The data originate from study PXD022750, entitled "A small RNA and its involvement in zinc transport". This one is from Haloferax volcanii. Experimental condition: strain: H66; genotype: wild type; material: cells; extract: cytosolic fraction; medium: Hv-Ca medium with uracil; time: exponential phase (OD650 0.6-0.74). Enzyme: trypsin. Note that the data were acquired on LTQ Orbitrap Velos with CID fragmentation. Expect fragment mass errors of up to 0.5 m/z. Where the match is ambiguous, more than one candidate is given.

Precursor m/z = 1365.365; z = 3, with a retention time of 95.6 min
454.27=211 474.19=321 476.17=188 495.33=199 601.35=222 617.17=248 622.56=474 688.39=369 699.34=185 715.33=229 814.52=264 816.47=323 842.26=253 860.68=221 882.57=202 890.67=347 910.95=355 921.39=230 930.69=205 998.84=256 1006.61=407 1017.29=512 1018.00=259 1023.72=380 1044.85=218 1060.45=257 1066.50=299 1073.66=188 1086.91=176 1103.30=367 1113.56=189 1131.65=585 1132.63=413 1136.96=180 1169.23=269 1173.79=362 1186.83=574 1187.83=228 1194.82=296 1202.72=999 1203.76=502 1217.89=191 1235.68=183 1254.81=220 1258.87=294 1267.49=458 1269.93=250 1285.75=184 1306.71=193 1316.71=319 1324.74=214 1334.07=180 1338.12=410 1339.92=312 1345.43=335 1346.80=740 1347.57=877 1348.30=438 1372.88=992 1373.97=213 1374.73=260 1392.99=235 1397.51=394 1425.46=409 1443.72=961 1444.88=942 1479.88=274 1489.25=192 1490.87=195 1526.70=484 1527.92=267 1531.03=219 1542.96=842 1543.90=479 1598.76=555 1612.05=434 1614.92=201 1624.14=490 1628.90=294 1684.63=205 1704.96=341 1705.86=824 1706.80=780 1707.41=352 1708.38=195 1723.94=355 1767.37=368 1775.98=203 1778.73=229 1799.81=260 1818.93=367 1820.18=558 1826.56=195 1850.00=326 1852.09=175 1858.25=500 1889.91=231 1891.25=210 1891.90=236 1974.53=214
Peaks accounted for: 495.33 [y9^2]; 1186.83 [b22^2]; 1235.68 [y11-18]; 1339.92 [y24^2]; 1628.90 [b15]; 1767.37 [b32^2]; 1974.53 [y36-18^2]
Best hit: QYGIITQDAILEAVLDN(+0.98)LDALTVEQIYTDDVVTVGER, speculative, 15% / QYGIITQDAILEAVLDNLDALTVEQ(+0.98)IYTDDVVTVGER, speculative, 5% / QYGIITQDAILEAVLDNLDALTVEQIYTDDVVTVGER at M+1, speculative, 5%
Neutral mass: 4093.073 Da